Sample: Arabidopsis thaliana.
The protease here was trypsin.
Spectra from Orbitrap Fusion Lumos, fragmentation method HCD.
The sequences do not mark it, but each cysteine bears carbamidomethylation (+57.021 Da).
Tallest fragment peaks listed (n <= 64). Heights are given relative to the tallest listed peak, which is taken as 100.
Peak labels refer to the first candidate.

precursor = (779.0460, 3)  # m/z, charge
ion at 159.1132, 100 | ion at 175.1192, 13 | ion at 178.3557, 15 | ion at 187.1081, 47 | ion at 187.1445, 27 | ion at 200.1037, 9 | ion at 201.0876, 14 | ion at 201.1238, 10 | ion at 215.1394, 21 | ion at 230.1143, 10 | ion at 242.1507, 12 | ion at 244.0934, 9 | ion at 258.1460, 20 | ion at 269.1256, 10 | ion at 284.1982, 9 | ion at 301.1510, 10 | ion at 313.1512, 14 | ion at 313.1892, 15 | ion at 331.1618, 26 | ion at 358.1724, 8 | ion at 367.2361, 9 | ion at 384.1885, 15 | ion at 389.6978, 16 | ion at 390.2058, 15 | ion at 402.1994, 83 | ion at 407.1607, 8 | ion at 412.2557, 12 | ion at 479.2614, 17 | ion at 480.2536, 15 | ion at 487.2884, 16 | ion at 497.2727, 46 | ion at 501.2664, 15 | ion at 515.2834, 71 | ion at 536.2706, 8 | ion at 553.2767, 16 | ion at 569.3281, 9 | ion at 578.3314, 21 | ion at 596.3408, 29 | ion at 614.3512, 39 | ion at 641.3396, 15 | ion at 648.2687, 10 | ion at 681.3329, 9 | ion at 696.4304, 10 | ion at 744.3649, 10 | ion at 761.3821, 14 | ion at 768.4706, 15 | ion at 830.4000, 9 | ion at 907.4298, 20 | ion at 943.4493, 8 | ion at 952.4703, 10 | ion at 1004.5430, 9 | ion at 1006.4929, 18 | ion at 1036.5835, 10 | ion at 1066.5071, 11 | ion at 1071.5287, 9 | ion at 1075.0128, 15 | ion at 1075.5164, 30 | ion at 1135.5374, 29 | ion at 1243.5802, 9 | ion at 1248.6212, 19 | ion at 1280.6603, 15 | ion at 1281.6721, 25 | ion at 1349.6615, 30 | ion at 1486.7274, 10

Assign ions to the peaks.
159.1132 -> a2, 187.1081 -> b2, 1349.6615 -> y12, 1075.5164 -> y19(2+) 13C, 1135.5374 -> y10, 258.1460 -> b3, 907.4298 -> y8, 1248.6212 -> y11, 1006.4929 -> y9, 389.6978 -> y7(2+), 553.2767 -> y5, 390.2058 -> y4, 1075.0128 -> y19(2+), 175.1192 -> y1, 1066.5071 -> y19-17(2+), 1486.7274 -> y13, 681.3329 -> y6

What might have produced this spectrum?
#1 SVAESIDFHTIEVEPQYSGAR, probability 99%

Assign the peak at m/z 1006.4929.
Identity of m/z 1006.4929: y9 - the last 9 residues (VEPQYSGAR), charge 1+.

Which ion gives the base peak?
m/z 159.1132: a2, the first 2 residues (SV), charge 1+, minus CO.

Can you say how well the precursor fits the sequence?
Theoretical m/z 779.0449; mass error +1.4 ppm.

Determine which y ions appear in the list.
y1, y4, y5, y6, y7, y8, y9, y10, y11, y12, y13 and y19.